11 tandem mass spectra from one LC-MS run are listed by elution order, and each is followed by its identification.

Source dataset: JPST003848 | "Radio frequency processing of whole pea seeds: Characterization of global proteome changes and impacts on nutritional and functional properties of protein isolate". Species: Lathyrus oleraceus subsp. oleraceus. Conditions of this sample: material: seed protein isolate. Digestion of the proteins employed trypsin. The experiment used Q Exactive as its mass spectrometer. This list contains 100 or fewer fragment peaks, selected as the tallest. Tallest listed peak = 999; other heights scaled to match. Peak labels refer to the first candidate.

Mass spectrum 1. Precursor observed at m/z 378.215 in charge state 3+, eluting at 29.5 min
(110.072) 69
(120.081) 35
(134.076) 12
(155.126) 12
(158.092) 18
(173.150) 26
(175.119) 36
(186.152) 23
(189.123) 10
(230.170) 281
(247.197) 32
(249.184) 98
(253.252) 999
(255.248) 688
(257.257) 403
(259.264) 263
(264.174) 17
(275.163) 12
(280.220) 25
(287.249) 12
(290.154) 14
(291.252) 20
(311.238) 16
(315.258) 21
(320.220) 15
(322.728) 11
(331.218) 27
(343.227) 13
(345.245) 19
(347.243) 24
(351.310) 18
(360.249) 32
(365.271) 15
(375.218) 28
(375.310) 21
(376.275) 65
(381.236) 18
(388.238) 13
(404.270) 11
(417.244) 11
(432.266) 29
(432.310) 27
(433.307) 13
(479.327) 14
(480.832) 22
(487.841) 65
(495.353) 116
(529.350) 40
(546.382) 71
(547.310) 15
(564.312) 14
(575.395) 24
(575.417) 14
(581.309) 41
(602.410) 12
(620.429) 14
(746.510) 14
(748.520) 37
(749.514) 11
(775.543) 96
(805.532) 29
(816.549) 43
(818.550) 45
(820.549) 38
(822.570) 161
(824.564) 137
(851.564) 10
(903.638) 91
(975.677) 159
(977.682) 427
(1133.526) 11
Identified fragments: y1 at 175.119; y3 at 417.244; y4 at 564.312; b1 at 331.218; b2 at 432.266; y1-NH3 at 158.092; a2 at 404.270; imm H at 110.072; imm F at 120.081; intact tag at 230.170
Leading candidate: (+229.16)-TTHFELR, high, 90%
Share of listed intensity explained: 10%
Bonds covered: 5 of 6
Precursor neutral mass: 1131.623 Da
Order taken from the database: E5-L6

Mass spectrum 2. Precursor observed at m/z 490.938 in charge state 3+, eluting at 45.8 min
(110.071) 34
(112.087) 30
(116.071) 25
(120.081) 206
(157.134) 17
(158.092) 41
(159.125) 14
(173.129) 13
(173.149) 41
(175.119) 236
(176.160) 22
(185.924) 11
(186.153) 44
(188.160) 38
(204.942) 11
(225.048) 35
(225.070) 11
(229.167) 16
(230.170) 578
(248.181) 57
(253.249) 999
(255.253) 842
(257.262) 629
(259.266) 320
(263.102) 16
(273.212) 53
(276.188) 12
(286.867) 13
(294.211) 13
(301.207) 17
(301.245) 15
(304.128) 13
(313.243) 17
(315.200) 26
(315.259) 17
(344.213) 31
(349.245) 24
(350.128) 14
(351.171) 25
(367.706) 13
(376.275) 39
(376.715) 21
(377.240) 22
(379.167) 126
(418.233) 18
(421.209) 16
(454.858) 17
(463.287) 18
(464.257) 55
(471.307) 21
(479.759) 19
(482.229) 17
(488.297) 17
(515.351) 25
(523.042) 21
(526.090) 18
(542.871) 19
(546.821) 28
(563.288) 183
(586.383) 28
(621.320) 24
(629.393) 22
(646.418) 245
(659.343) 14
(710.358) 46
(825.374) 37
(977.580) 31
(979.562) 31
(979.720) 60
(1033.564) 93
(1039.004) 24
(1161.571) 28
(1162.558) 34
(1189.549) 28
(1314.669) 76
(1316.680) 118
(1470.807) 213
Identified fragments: y1 at 175.119; y3 at 646.418; y7^2+ at 546.821; b1 at 379.167; b3 at 563.288; b4 at 710.358; y1-NH3 at 158.092; y2-NH3 at 515.351; y3-NH3 at 629.393; y3-NH3^2+ at 315.200; a1 at 351.171; a2 at 464.257; imm R-NH3 at 112.087; imm F at 120.081; intact tag at 230.170
Leading candidate: [+229.1629]-C[+45.9877]LAFDNK[+229.1629]R, high, 90%
Precursor neutral mass: 1469.792 Da

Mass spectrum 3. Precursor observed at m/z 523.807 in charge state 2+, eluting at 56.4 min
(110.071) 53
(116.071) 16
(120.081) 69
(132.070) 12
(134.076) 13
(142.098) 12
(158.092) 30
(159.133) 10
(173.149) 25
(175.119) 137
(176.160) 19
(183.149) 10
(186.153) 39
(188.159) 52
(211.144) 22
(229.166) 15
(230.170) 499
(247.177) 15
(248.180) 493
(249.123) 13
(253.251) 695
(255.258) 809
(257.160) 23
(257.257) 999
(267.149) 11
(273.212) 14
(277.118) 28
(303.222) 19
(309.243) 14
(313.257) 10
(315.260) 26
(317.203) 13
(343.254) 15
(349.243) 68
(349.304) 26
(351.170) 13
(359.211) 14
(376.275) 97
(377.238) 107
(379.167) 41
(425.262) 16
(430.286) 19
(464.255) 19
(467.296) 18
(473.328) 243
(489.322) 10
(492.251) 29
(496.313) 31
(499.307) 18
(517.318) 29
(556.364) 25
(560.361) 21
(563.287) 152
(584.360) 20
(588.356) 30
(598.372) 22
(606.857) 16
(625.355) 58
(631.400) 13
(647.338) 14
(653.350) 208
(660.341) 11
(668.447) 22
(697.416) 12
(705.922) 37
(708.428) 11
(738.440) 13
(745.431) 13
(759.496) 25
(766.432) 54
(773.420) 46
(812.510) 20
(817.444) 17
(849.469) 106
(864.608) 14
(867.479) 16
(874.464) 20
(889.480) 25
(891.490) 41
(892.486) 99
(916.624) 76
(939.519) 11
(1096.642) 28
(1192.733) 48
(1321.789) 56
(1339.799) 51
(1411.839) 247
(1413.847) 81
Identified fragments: y1 at 175.119; y6 at 668.447; b1 at 379.167; b2 at 492.251; b3 at 563.287; b4 at 660.341; b5 at 773.420; y1-NH3 at 158.092; y2-NH3 at 257.160; y4-NH3 at 467.296; a1 at 351.170; a2 at 464.255; a5 at 745.431; intact tag at 230.170
Leading candidate: [+229.1629]-C[+45.9877]LAPLVR, high, 90%
Precursor neutral mass: 1045.599 Da

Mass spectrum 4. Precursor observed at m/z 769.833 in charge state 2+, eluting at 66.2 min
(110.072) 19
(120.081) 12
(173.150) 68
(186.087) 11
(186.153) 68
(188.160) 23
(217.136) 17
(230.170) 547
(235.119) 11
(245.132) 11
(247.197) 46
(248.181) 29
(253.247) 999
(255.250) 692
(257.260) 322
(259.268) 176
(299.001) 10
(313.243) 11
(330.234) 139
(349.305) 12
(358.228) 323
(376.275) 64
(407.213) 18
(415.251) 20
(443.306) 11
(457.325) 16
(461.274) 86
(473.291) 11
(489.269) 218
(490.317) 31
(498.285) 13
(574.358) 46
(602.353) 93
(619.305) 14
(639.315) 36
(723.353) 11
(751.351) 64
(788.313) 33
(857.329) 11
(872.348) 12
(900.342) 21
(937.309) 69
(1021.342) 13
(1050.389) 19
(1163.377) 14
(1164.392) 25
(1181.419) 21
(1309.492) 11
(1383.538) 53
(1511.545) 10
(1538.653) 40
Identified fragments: y1 at 376.275; y2 at 490.317; y3 at 639.315; y4 at 788.313; y5 at 937.309; y6 at 1050.389; b1 at 358.228; b2 at 489.269; b3 at 602.353; b4 at 751.351; b5 at 900.342; b7 at 1163.377; y2-NH3 at 473.291; a1 at 330.234; a2 at 461.274; a3 at 574.358; a4 at 723.353; a5 at 872.348; precursor at 1538.653; intact tag at 230.170
Leading candidate: [+229.1629]-QMIC[+45.9877]C[+45.9877]C[+45.9877]NK[+229.1629], high, 90%
Precursor neutral mass: 1537.651 Da

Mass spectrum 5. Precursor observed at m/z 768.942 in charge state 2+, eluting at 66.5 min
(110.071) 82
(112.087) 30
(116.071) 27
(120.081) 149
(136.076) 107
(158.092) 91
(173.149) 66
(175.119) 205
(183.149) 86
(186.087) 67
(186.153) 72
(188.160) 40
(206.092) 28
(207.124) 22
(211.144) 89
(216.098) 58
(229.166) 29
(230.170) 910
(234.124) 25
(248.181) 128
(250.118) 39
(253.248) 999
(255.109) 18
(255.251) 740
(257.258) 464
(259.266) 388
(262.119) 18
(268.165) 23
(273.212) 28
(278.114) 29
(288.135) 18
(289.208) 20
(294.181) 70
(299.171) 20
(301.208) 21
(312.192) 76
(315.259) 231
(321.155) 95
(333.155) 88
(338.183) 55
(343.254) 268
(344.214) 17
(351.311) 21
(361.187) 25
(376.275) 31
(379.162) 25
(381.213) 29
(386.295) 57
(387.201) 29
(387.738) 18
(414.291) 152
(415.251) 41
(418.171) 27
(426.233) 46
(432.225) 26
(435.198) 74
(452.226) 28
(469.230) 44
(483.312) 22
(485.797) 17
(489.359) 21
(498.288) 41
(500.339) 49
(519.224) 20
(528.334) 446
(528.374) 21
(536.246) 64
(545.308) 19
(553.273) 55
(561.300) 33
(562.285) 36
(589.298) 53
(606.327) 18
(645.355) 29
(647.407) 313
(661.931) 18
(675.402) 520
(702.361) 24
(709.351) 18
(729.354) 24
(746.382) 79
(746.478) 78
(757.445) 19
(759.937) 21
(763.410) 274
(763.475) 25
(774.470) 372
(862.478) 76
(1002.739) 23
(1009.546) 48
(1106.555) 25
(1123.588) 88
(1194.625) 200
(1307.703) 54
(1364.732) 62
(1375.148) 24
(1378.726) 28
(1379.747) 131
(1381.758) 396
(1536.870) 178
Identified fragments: y1 at 175.119; y2 at 338.183; y3 at 452.226; y4 at 553.273; y6 at 763.410; y7 at 862.478; y8 at 1009.546; y9 at 1123.588; y10 at 1194.625; b1 at 343.254; b2 at 414.291; b3 at 528.334; b4 at 675.402; b5 at 774.470; y1-NH3 at 158.092; y2-NH3 at 321.155; y3-NH3 at 435.198; y4-NH3 at 536.246; y6-NH3 at 746.382; y9-NH3 at 1106.555; y10-NH3^2+ at 589.298; b5-NH3 at 757.445; a1 at 315.259; a2 at 386.295; a3 at 500.339; a4 at 647.407; a5 at 746.478; precursor-H2O^2+ at 759.937; precursor at 1536.870; int. PLT-H2O at 294.181; int. PLT at 312.192; int. ANF at 333.155; int. NFV at 361.187; int. TNY at 379.162; int. PLTN at 426.233; int. ANFV at 432.225; imm R-NH3 at 112.087; imm F at 120.081; imm Y at 136.076; intact tag at 230.170
Leading candidate: (+229.16)-LANFVPLTNYR, very high, 99%
Share of listed intensity explained: 54%
Bonds covered: 9 of 10
Precursor neutral mass: 1535.869 Da
Order taken from the database: P6-L7

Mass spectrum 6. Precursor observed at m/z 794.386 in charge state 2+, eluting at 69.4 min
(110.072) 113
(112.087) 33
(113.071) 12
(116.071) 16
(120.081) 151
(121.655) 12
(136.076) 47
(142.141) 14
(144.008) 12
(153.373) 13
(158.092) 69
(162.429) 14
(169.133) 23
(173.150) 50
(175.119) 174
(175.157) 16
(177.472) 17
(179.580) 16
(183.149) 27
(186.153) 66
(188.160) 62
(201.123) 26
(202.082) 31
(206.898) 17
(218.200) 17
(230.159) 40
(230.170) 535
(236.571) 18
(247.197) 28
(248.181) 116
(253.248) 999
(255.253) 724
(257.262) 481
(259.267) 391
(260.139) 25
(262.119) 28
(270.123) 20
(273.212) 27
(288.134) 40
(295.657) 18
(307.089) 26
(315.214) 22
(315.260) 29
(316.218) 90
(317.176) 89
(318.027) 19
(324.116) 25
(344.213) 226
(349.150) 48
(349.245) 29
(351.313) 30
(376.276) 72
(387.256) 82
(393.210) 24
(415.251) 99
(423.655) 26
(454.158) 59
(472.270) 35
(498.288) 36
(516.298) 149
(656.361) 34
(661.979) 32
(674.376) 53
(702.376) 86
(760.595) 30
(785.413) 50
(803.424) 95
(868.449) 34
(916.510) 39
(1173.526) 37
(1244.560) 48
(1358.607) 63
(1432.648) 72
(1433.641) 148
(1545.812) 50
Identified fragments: y1 at 175.119; y2 at 324.116; y9 at 1173.526; y10 at 1244.560; b1 at 344.213; b2 at 415.251; b3 at 516.298; b4 at 702.376; b5 at 803.424; b6 at 916.510; y1-NH3 at 158.092; y2-NH3 at 307.089; y3-NH3 at 454.158; b3-H2O at 498.288; b5-H2O at 785.413; a1 at 316.218; a2 at 387.256; int. SNF at 349.150; imm R-NH3 at 112.087; imm F at 120.081; intact tag at 230.170
Leading candidate: [+229.1629]-NATWTLSNFC[+45.9877]R, high, 90%
Precursor neutral mass: 1586.757 Da

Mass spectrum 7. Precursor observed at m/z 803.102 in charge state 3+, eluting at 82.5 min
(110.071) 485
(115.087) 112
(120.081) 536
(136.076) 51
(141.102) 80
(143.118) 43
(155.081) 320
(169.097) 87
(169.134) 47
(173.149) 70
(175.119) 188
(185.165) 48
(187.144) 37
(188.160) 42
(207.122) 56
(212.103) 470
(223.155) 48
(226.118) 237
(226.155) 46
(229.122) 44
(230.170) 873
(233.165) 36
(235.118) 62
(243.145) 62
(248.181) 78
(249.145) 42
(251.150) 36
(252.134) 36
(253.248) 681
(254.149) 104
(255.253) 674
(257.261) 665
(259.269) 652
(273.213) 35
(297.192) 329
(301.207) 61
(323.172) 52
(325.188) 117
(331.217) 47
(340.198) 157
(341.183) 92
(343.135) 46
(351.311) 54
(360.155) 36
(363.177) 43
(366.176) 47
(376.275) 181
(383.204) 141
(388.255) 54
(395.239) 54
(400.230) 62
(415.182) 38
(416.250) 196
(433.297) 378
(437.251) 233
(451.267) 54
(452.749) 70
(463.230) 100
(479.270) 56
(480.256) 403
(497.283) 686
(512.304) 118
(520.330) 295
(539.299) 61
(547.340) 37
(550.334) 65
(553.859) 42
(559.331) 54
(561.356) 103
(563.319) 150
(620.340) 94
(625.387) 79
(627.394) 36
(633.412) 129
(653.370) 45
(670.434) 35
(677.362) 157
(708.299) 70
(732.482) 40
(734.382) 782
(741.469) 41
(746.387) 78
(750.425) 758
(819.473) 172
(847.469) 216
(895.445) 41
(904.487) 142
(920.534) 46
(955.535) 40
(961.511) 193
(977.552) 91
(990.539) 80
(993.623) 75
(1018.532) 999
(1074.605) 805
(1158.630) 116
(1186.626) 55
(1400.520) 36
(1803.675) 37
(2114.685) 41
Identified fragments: y1 at 175.119; y4 at 400.230; y5 at 497.283; y5^2+ at 249.145; y7 at 653.370; y8 at 750.425; y10 at 920.534; y11 at 977.552; y12 at 1074.605; b1 at 416.250; b2 at 563.319; b3 at 620.340; b4 at 677.362; b5 at 734.382; b6 at 847.469; b7 at 904.487; b8 at 961.511; b9 at 1018.532; b11 at 1186.626; y4-NH3 at 383.204; y5-NH3 at 480.256; a1 at 388.255; a6 at 819.473; a9 at 990.539; a11 at 1158.630; int. GGP at 212.103; int. GPA at 226.118; int. PPG at 252.134; int. PGV at 254.149; int. PPGA at 323.172; int. PGGL at 325.188; imm F at 120.081; intact tag at 230.170
Leading candidate: (+229.16)-WFGGGIGGGPAFPGGLPGVPPGAR, very high, 99%
Share of listed intensity explained: 53%
Bonds covered: 18 of 23
Precursor neutral mass: 2406.284 Da
Order taken from the database: P10-A11, G15-L16, G18-V19, P21-A23

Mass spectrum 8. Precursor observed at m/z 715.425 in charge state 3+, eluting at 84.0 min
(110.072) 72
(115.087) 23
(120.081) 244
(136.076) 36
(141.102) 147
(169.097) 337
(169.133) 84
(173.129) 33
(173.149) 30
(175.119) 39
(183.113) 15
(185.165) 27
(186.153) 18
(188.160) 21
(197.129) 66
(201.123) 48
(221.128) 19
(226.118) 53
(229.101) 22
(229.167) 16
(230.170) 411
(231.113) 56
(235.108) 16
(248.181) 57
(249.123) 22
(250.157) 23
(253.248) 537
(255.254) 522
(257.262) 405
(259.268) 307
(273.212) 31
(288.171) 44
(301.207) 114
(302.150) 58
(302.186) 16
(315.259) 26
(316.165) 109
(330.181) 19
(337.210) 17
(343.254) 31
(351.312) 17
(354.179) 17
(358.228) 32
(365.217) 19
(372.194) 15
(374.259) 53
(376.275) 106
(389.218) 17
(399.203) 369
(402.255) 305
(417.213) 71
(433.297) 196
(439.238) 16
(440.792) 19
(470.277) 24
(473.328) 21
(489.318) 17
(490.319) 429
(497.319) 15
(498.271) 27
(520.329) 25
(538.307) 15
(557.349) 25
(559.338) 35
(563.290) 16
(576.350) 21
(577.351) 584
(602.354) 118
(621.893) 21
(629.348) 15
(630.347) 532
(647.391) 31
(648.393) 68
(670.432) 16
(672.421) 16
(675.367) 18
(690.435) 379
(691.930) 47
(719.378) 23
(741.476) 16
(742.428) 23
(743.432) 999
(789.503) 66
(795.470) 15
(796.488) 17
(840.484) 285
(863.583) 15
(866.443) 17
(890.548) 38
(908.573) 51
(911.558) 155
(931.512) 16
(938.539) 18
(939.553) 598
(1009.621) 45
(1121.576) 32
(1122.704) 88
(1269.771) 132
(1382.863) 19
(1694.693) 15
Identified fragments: y1 at 376.275; y2 at 433.297; y3 at 490.319; y4 at 577.351; y5 at 690.435; y6 at 789.503; y7 at 890.548; b1 at 301.207; b2 at 402.255; b4 at 630.347; b5 at 743.432; b6 at 840.484; b7 at 939.553; y4-H2O at 559.338; y5-H2O at 672.421; y5-NH3^2+ at 337.210; a1 at 273.212; a2 at 374.259; a4 at 602.354; a7 at 911.558; int. PA-CO at 141.102; int. PA at 169.097; int. PV-CO at 169.133; int. TV-CO at 173.129; int. TV-H2O at 183.113; int. PV at 197.129; int. TV at 201.123; int. FT-CO at 221.128; int. PM at 229.101; int. FT-H2O at 231.113; int. FT at 249.123; int. PAF at 316.165; int. PVPA at 365.217; int. PAFT at 417.213; int. PMLP at 439.238; int. PMLPV at 538.307; imm F at 120.081; intact tag at 230.170
Leading candidate: (+229.16)-ATPMLPVPAFTVISGGK(+229.16), very high, 99%
Share of listed intensity explained: 64%
Bonds covered: 13 of 16
Precursor neutral mass: 2143.253 Da
Order taken from the database: P3-M4, P8-F10

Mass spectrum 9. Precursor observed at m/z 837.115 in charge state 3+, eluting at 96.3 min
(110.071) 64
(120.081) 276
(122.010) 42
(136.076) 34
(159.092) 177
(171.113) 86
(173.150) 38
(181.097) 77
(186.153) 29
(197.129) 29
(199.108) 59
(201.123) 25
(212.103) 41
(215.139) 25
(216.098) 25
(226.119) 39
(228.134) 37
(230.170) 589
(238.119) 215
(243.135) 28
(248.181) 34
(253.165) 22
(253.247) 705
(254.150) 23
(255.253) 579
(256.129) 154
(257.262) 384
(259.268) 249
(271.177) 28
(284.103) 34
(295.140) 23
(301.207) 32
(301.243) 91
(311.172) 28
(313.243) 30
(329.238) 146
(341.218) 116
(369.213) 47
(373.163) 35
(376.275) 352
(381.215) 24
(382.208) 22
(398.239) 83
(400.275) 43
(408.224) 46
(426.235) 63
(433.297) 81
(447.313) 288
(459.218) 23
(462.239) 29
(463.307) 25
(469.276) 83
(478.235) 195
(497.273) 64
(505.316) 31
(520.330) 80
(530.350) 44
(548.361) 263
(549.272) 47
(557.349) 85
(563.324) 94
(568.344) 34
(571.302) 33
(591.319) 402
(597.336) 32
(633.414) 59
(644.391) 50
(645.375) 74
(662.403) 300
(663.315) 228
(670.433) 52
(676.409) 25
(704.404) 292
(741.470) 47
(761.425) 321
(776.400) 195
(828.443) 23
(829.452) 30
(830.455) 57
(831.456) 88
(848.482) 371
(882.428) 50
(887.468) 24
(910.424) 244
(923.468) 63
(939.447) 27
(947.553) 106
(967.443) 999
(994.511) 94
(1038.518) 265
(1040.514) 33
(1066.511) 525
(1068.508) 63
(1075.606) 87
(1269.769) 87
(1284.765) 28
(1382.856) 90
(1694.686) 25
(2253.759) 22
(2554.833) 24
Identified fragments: y1 at 376.275; y2 at 447.313; y3 at 548.361; y4 at 662.403; y5 at 848.482; y6 at 947.553; y8 at 1075.606; b1 at 329.238; b2 at 478.235; b3 at 591.319; b4 at 704.404; b5 at 761.425; b6 at 910.424; b7 at 967.443; b8 at 1066.511; y3-H2O at 530.350; y4-H2O at 644.391; y4-NH3 at 645.375; y5-NH3 at 831.456; a1 at 301.243; a3 at 563.324; a4 at 676.409; a6 at 882.428; a7 at 939.447; a8 at 1038.518; int. LG at 171.113; int. PT-H2O at 181.097; int. VP at 197.129; int. PT at 199.108; int. NT at 216.098; int. GLG at 228.134; int. PTG-H2O at 238.119; int. GVP at 254.150; int. PTG at 256.129; int. LGAV at 341.218; int. PTGL at 369.213; int. PTGLG at 426.235; int. PTGLGA at 497.273; imm W at 159.092; intact tag at 230.170
Leading candidate: [+229.1629]-VC[+45.9877]LLGC[+45.9877]GVPTGLGAVWNTAK[+229.1629], high, 90%
Precursor neutral mass: 2508.323 Da

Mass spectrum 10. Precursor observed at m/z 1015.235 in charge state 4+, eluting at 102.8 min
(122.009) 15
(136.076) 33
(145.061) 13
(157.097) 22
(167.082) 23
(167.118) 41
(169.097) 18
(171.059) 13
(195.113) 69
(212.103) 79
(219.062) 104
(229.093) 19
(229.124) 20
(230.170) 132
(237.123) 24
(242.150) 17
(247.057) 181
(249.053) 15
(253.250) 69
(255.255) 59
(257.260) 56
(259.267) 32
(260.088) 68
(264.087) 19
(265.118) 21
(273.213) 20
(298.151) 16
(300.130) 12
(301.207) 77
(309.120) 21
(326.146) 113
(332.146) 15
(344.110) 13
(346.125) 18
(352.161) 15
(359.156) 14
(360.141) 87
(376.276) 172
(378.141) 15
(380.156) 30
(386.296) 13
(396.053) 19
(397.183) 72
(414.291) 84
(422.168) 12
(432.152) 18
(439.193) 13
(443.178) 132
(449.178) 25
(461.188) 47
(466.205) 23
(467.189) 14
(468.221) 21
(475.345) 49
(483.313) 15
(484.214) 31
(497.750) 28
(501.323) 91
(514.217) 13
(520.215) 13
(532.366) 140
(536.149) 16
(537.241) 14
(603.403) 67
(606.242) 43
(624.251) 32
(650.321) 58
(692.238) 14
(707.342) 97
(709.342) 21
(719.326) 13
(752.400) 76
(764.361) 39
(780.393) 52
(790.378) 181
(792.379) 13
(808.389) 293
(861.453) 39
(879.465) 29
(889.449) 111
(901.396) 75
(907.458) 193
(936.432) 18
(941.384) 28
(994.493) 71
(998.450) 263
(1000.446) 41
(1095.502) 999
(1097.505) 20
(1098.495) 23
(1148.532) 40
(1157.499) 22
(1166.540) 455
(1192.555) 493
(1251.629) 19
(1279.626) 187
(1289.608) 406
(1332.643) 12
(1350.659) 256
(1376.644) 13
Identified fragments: y1 at 376.276; y2 at 475.345; y3 at 532.366; y4 at 603.403; y5 at 752.400; y6 at 901.396; y7 at 998.450; y8 at 1095.502; y9 at 1192.555; y10 at 1289.608; y11 at 1376.644; b1 at 301.207; b2 at 414.291; b3 at 501.323; b4 at 650.321; b5 at 707.342; b6 at 808.389; b7 at 907.458; b8 at 994.493; y20-NH3^2+ at 1166.540; b3-H2O at 483.313; b6-H2O at 790.378; b7-H2O at 889.449; a1 at 273.213; a2 at 386.296; a6 at 780.393; a7 at 879.465; int. GV at 157.097; int. PP-CO at 167.118; int. AP at 169.097; int. PP at 195.113; int. PN at 212.103; int. PC[+45.9877]-CO at 219.062; int. NN at 229.093; int. TY-CO at 237.123; int. LQ at 242.150; int. PC[+45.9877] at 247.057; int. TY at 265.118; int. NNA at 300.130; int. PNN at 326.146; int. PPC[+45.9877] at 344.110; int. PC[+45.9877]V at 346.125; int. PC[+45.9877]C[+45.9877] at 396.053; int. APNN at 397.183; int. PNNAS at 484.214; imm Y at 136.076; intact tag at 230.170
Leading candidate: [+229.1629]-ALSC[+45.9877]GTVSADLAPC[+45.9877]VTYLQAPNNASPPPPC[+45.9877]C[+45.9877]AGVK[+229.1629], high, 90%
Precursor neutral mass: 4056.911 Da

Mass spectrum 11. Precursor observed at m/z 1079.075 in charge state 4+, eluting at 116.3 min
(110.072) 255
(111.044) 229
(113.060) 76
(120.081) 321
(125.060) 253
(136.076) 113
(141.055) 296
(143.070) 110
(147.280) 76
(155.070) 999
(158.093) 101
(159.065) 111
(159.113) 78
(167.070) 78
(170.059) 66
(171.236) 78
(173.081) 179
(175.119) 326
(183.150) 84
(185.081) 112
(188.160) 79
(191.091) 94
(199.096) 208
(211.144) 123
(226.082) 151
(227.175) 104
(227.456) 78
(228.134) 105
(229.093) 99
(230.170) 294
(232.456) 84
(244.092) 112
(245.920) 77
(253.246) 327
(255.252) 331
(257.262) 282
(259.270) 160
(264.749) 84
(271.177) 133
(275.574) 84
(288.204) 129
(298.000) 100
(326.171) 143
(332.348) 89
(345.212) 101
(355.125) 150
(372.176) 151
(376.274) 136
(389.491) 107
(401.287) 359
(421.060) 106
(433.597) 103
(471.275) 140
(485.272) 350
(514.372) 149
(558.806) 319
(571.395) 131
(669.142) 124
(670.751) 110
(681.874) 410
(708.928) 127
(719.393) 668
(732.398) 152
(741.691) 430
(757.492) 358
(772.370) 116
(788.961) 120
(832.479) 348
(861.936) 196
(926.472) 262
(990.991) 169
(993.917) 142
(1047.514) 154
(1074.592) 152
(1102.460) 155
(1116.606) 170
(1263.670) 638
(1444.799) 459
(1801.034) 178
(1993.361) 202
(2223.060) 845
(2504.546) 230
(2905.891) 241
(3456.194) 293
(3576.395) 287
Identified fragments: y1 at 175.119; y2 at 288.204; y3 at 401.287; y4 at 514.372; y5 at 571.395; y7 at 757.492; b4 at 719.393; b5 at 832.479; b6^2+ at 485.272; b7 at 1116.606; b7^2+ at 558.806; b8 at 1263.670; b9^2+ at 681.874; b10^2+ at 732.398; b13^2+ at 861.936; b16^2+ at 1047.514; b17 at 2223.060; y1-NH3 at 158.093; y2-NH3 at 271.177; imm H at 110.072; imm F at 120.081; intact tag at 230.170
Leading candidate: (+229.16)-FVQDLHFFVTGSDQENELILSSVLQAFFDSVGILLR, high, 90%
Share of listed intensity explained: 39%
Bonds covered: 16 of 35
Precursor neutral mass: 4312.271 Da
Order taken from the database: F1-D4, G11-D13, Q14-N16, L18-D29, S30-V31